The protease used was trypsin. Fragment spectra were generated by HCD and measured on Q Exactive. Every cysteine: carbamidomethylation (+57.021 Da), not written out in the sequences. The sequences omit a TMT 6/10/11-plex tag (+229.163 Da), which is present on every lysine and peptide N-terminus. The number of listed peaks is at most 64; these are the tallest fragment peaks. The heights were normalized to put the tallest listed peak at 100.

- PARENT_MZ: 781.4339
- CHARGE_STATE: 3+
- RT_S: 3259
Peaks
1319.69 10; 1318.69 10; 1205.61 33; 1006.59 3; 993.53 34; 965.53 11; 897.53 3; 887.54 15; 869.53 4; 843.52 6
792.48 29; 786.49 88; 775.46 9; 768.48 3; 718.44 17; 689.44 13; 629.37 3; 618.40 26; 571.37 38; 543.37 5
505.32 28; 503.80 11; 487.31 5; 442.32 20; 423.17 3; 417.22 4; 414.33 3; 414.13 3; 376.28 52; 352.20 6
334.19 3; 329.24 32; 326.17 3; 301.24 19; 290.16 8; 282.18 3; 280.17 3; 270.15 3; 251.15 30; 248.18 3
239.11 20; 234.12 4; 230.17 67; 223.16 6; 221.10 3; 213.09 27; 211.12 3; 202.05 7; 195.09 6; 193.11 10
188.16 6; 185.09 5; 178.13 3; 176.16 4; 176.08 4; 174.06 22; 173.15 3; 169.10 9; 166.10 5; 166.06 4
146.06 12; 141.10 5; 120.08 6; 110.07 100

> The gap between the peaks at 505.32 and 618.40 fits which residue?
It works out to 113.08, which fits leucine or isoleucine (L/I) (residue mass 113.08).

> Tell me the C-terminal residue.
Lysine, symbol K.

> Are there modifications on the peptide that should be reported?
Affirmative: dioxidation on W6.

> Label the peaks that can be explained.
| m/z | ion |
|---|---|
| 376.28 | y1 +K |
| 505.32 | y2 +E |
| 618.40 | y3 +L |
| 689.44 | y4 +A |
| 786.49 | y5 +P |
| 887.54 | y6 +T |
| 329.24 | b1 +V |
| 442.32 | b2 +L |
| 571.37 | b3 +E |
| 718.44 | b4 +F |
| 775.46 | b5 +G |
| 993.53 | b6 +W[Dioxidation] |
| 1205.61 | b8 +PD |
| 1318.69 | b9 +L |
| 487.31 | y2-H2O |
| 768.48 | y5-H2O |
| 869.53 | y6-H2O |
| 1006.59 | y7-H2O |
| 503.80 | y7-H2O^2 |
| 301.24 | a1 |
| 414.33 | a2 |
| 543.37 | a3 |
| 965.53 | a6 |
| 141.10 | int(PA-CO) |
| 169.10 | int(PA) |
| 185.09 | int(PD-CO) |
| 211.12 | int(HT-CO) |
| 213.09 | int(PD) |
| 221.10 | int(HT-H2O) |
| 223.16 | int(LH-CO) |
| 239.11 | int(HT) |
| 251.15 | int(LH) |
| 270.15 | int(TPA) |
| 282.18 | int(PAL) |
| 326.17 | int(PDL) |
| 334.19 | int(LHT-H2O) |
| 352.20 | int(LHT) |
| 423.17 | int(FGW[Dioxidation]) |
| 110.07 | immonium H |
| 120.08 | immonium F |
| 230.17 | tag ion |
| 1319.69 | b9 iso1 |

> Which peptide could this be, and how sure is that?
VLEFGW[Dioxidation]PDLHTPALEK, highly likely, 90%